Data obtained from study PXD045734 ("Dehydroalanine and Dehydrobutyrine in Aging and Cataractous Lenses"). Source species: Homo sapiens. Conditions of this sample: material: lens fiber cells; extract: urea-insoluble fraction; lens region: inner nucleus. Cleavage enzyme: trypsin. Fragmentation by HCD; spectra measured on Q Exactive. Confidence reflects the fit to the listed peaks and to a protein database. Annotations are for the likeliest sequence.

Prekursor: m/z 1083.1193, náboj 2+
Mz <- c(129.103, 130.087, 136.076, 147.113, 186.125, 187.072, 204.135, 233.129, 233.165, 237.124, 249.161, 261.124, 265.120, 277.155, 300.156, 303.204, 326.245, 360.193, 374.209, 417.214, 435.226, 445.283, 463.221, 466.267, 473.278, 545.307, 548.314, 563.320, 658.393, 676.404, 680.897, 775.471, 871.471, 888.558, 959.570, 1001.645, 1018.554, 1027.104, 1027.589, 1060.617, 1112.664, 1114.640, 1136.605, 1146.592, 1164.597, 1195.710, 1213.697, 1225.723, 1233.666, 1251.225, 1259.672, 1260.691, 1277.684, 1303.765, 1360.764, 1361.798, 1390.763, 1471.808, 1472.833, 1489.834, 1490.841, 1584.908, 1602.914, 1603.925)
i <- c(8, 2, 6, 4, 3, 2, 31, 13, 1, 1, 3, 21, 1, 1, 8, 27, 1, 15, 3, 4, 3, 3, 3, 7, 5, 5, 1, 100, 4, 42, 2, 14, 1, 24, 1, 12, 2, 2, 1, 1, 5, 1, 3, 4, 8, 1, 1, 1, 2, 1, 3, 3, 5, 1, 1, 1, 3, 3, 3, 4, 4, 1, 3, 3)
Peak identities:
y1-H2O	129.103
y1-NH3	130.087
imm Y	136.076
y1	147.113
y2-H2O	186.125
internal GE	187.072
y2	204.135
internal PY-CO	233.129
internal TY-CO	237.124
internal YI-CO	249.161
internal PY	261.124
internal TY	265.120
internal YI	277.155
internal IGE	300.156
y3	303.204
internal ILV	326.245
internal PYV	360.193
internal LPY	374.209
internal PYVG	417.214
internal TYIG	435.226
internal YIGE	463.221
y4	466.267
internal VLPY	473.278
b5-H2O	545.307
b5	563.320
y6	676.404
y12++	680.897
y7	775.471
y8	888.558
y9	1001.645
y10	1112.664
a10	1136.605
b10-H2O	1146.592
b10	1164.597
y11-H2O	1195.710
b11-H2O	1259.672
b11	1277.684
b12	1390.763
b13-H2O	1471.808
b13	1489.834
b13 isotope	1490.841
b14-H2O	1584.908
b14	1602.914
b14 isotope	1603.925
Putative peptide: KTYIGEIFTQ[Ammonia-loss]ILVLPYVGK
Conf.: favoured
Close rivals: none